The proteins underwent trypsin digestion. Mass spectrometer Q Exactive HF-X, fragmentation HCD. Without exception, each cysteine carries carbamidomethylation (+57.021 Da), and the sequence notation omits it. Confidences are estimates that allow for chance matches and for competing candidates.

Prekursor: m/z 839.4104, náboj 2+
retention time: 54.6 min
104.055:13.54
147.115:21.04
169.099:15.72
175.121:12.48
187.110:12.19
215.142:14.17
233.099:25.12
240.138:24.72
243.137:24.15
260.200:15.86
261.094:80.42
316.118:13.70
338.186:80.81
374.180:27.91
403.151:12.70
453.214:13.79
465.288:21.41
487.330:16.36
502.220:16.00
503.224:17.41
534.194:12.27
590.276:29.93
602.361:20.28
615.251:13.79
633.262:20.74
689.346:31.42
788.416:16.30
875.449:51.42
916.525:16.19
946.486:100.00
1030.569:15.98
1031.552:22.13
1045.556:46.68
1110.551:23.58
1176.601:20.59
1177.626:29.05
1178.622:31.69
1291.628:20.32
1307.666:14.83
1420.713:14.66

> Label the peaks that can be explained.
104.055 imm. M, 169.099 b2-H2O, 175.121 y1, 187.110 b2, 240.138 b3-H2O, 316.118 internal AED, 338.186 y2, 403.151 internal SAED, 453.214 y3, 502.220 b5, 590.276 y4, 615.251 b6-H2O, 633.262 b6, 689.346 y5, 788.416 y6, 875.449 y7, 946.486 y8, 1045.556 y9, 1176.601 y10, 1291.628 y11

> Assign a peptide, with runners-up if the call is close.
{"VSAEDMVASVVHDYR": 0.99}

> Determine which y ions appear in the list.
y1, y2, y3, y4, y5, y6, y7, y8, y9, y10 and y11.

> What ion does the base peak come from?
m/z 946.486 is due to y8, that is, the last 8 residues (ASVVHDYR), charge 1+.

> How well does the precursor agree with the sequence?
+14.0 ppm, based on a calculated m/z of 839.3987.

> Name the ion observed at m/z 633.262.
That's b6 at m/z 633.262, in other words the first 6 residues (VSAEDM), charge 1+.